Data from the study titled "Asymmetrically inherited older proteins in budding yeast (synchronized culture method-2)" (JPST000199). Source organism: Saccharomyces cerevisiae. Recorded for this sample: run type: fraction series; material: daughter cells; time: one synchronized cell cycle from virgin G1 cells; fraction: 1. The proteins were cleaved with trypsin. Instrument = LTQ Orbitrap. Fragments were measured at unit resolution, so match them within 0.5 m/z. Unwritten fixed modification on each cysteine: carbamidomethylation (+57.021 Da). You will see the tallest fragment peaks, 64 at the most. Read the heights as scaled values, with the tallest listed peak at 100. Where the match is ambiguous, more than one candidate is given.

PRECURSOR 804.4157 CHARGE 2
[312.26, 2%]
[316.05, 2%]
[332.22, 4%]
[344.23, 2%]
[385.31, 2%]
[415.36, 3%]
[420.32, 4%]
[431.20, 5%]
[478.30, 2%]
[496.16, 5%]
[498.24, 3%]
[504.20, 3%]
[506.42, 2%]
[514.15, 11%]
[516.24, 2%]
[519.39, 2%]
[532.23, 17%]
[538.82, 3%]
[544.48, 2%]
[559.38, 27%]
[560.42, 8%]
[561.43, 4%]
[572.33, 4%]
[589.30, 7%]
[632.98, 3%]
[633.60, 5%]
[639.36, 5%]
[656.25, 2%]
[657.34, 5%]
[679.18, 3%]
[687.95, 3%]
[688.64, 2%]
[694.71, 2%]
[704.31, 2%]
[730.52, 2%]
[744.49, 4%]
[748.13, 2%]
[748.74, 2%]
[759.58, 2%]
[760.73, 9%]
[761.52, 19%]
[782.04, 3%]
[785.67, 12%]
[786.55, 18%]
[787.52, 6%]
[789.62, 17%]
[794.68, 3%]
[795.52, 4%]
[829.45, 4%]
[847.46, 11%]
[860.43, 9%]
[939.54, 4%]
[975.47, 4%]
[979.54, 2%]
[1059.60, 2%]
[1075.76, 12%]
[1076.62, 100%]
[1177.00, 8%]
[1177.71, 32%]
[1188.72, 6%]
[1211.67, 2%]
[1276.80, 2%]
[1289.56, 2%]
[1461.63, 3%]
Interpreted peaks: 332.22 b3; 431.20 b4; 504.20 a5; 514.15 b5-H2O; 532.23 b5; 538.82 y10²⁺; 589.30 y11²⁺; 639.36 y6; 760.73 y14²⁺; 795.52 precursor-H2O²⁺; 979.54 y9; 1059.60 y10-NH3; 1076.62 y10; 1177.71 y11; 1276.80 y12
Plausible peptides:
#1 SDEVTPLVQNVTGDK[Label:13C(6)] (fairly confident)
PTMs: a heavy SILAC label on K15
Chemical formula: C61[13C]6H112N18O27
Calculated mass: 1606.8146 Da
Matched intensity: 44%
Bonds covered: 6 of 14
Organism: Saccharomyces cerevisiae
Residues the ladder does not order: D2-E3, L7-Q9, N10-K15